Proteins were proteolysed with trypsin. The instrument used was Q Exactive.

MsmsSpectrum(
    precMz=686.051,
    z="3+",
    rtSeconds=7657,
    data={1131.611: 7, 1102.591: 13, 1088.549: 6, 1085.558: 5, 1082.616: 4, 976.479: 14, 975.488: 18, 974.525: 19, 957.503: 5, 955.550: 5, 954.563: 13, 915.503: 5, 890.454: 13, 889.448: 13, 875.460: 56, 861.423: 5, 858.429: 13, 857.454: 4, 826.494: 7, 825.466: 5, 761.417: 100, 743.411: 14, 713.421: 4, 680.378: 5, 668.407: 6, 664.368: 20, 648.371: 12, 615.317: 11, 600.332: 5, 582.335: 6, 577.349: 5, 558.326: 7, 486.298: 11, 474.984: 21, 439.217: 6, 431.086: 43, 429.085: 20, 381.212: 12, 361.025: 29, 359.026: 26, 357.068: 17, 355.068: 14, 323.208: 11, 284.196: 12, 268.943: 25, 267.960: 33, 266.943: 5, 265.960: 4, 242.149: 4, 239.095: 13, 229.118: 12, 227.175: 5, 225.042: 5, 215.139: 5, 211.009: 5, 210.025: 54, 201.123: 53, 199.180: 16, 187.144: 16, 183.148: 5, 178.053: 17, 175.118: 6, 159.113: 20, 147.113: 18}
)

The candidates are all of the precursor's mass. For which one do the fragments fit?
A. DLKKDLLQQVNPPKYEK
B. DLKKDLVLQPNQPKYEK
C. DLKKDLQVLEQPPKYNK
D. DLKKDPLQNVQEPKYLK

Selected: A, DLKKDLLQQVNPPKYEK. b and y ions matched: 15 for A, 6 for B, 4 for C and 4 for D.

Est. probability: 99%
Marked peaks:
147.113: y1
199.180: internal LL-28
201.123: a2
227.175: internal LL
229.118: b2
242.149: internal LQ
323.208: internal PPK
381.212: y6(2+)
439.217: y3
582.335: b5-18
600.332: b5
615.317: internal PPKYE
648.371: b11(2+)
664.368: y5
680.378: prec-17(3+)
713.421: b6
743.411: y6-18
761.417: y6
826.494: b7
857.454: y7-18
858.429: y7-17
875.460: y7
954.563: b8
957.503: y8-17
974.525: y8
1082.616: b9
1085.558: y9-17
1102.591: y9